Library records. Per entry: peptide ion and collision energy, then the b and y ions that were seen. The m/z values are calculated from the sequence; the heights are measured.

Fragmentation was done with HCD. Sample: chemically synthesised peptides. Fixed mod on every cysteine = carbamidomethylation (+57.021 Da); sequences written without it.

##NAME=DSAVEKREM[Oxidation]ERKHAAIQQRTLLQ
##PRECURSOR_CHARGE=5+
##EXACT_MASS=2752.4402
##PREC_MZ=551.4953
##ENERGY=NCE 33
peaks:
147.076 1.00 = y1
203.066 0.14 = b2
260.160 0.09 = y2
274.103 0.06 = b3
373.172 0.02 = b4
393.709 0.01 = b7(2+)
443.759 0.01 = y7(2+)
458.230 0.01 = b8(2+)
502.214 0.01 = b5
538.267 0.01 = b13(3+)
561.946 0.02 = b14(3+)
623.320 0.06 = b16(3+)
630.393 0.01 = y5
666.006 0.02 = b17(3+)
708.720 0.02 = y17(3+)
738.367 0.01 = b12(2+)
760.726 0.02 = b19(3+)
794.408 0.11 = b20(3+)
832.103 0.21 = b21(3+)
877.934 0.01 = b15(2+)

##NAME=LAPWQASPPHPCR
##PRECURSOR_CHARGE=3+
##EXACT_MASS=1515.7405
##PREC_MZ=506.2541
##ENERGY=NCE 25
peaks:
175.119 0.07 = y1
185.128 0.28 = b2
216.605 0.03 = y3(2+)
282.181 0.03 = b3
382.187 0.44 = y6(2+)
425.703 0.27 = y7(2+)
432.202 0.42 = y3
461.222 0.49 = y8(2+)
525.251 1.00 = y9(2+)
569.261 0.08 = y4
618.291 0.44 = y10(2+)
666.314 0.08 = y5
666.817 0.89 = y11(2+)
702.336 0.11 = y12(2+)
763.367 0.31 = y6
850.399 0.10 = y7
921.436 0.11 = y8
1049.495 0.06 = y9

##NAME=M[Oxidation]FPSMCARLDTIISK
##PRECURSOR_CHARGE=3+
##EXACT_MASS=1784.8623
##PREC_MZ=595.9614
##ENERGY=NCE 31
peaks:
147.113 0.11 = y1
234.145 0.21 = y2
295.111 0.11 = b2
347.229 0.06 = y3
392.164 0.01 = b3
460.313 0.01 = y4
561.361 0.04 = y5
588.824 0.01 = y10(2+)
654.344 0.05 = y11(2+)
676.388 0.01 = y6
697.860 0.12 = y12(2+)
746.387 1.00 = y13(2+)
819.921 0.05 = y14(2+)
1176.641 0.01 = y10

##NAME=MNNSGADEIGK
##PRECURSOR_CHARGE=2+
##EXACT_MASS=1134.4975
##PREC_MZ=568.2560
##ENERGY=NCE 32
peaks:
147.113 0.19 = y1
204.134 0.70 = y2
246.091 0.81 = b2
317.218 0.39 = y3
360.134 0.16 = b3
446.261 0.23 = y4
447.166 0.07 = b4
561.288 0.31 = y5
632.325 0.22 = y6
689.346 1.00 = y7
776.378 0.89 = y8
890.421 1.00 = y9
1004.464 0.45 = y10

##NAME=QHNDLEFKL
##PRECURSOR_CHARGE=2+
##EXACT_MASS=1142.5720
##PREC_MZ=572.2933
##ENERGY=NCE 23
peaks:
132.102 0.15 = y1
260.197 0.65 = y2
266.125 0.31 = b2
268.658 0.03 = y4(2+)
380.168 0.05 = b3
407.265 0.94 = y3
495.195 0.09 = b4
506.746 0.44 = b8(2+)
508.264 0.37 = y8(2+)
536.308 0.32 = y4
608.279 0.14 = b5
649.392 0.32 = y5
737.321 0.64 = b6
764.419 0.16 = y6
878.462 1.00 = y7
884.390 0.92 = b7
1012.485 0.04 = b8

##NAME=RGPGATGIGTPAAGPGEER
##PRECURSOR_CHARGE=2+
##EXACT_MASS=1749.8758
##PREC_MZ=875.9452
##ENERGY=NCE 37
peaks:
175.119 1.00 = y1
214.130 0.13 = b2
304.162 0.99 = y2
368.204 0.04 = b4
433.204 0.04 = y3
439.241 0.06 = b5
490.226 0.03 = y4
518.780 0.03 = b12(2+)
540.289 0.05 = b6
554.299 0.03 = b13(2+)
587.278 0.17 = y5
597.310 0.06 = b7
644.300 0.24 = y6
710.394 0.11 = b8
715.337 0.16 = y7
767.416 0.08 = b9
786.374 0.03 = y8
788.889 0.03 = b18(2+)
797.895 0.03 = y18(2+)
868.464 0.47 = b10
883.427 0.64 = y9
965.516 0.05 = b11
984.474 0.08 = y10
1036.553 0.24 = b12
1041.496 0.36 = y11
1107.591 0.38 = b13
1154.580 0.08 = y12
1164.612 0.51 = b14
1211.601 0.21 = y13
1312.649 0.14 = y14
1318.686 0.09 = b16
1383.686 0.05 = y15
1440.708 0.05 = y16
1447.729 0.31 = b17
1537.760 0.21 = y17
1576.771 0.22 = b18
1594.782 0.38 = y18

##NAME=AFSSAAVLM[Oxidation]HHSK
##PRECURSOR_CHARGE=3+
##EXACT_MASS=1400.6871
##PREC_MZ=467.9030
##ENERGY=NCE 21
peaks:
147.113 0.01 = y1
219.113 0.12 = b2
234.145 0.01 = y2
306.145 0.02 = b3
371.204 0.01 = y3
384.695 0.01 = y6(2+)
434.229 0.01 = y7(2+)
469.747 0.03 = y8(2+)
505.266 0.04 = y9(2+)
508.263 0.01 = y4
548.782 0.09 = y10(2+)
584.782 0.01 = b11(2+)
592.298 1.00 = y11(2+)
655.298 0.01 = y5
665.832 0.09 = y12(2+)
768.382 0.02 = y6
867.451 0.01 = y7

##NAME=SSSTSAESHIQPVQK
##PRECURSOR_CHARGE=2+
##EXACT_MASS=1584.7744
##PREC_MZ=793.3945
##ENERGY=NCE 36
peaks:
147.113 0.18 = y1
175.071 0.25 = b2
262.103 0.04 = b3
275.171 0.35 = y2
363.151 0.03 = b4
374.240 0.11 = y3
425.251 0.03 = y7(2+)
450.183 0.02 = b5
468.767 0.02 = y8(2+)
471.293 1.00 = y4
521.220 0.02 = b6
533.288 0.02 = y9(2+)
558.252 0.01 = b11(2+)
568.807 0.03 = y10(2+)
599.351 0.11 = y5
606.778 0.01 = b12(2+)
612.323 0.04 = y11(2+)
650.263 0.03 = b7
662.846 0.03 = y12(2+)
706.362 0.03 = y13(2+)
712.435 0.15 = y6
737.295 0.04 = b8
749.878 0.01 = y14(2+)
849.494 0.13 = y7
874.354 0.26 = b9
936.526 0.18 = y8
987.438 0.23 = b10
1065.569 0.14 = y9
1115.496 0.31 = b11
1136.606 0.13 = y10
1212.549 0.03 = b12
1223.638 0.15 = y11
1311.618 0.06 = b13
1324.686 0.04 = y12
1411.718 0.02 = y13
1439.676 0.02 = b14

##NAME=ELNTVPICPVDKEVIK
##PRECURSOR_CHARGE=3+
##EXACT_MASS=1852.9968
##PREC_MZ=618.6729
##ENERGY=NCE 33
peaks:
147.113 0.12 = y1
243.134 0.10 = b2
260.197 0.09 = y2
308.705 0.01 = y5(2+)
357.177 0.04 = b3
359.265 0.03 = y3
366.219 0.01 = y6(2+)
415.753 0.01 = y7(2+)
458.225 0.03 = b4
464.279 0.05 = y8(2+)
488.308 0.03 = y4
544.294 0.32 = y9(2+)
557.293 0.02 = b5
600.836 0.04 = y10(2+)
616.403 0.08 = y5
649.363 1.00 = y11(2+)
654.346 0.01 = b6
698.897 0.11 = y12(2+)
731.430 0.05 = y6
749.421 0.02 = y13(2+)
767.430 0.01 = b7
797.911 0.02 = b14(2+)
806.442 0.03 = y14(2+)
830.498 0.02 = y7
927.551 0.33 = y8
1087.582 0.16 = y9
1200.666 0.02 = y10
1297.718 0.12 = y11

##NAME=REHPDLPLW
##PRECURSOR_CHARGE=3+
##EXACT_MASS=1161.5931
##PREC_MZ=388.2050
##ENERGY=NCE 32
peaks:
205.097 0.19 = y1
212.109 0.02 = b3(2+)
260.635 0.02 = b4(2+)
286.151 0.04 = b2
318.148 1.00 = b5(2+)
374.690 0.24 = b6(2+)
423.210 0.61 = b3
423.217 0.61 = b7(2+)
635.290 0.55 = b5
748.374 0.35 = b6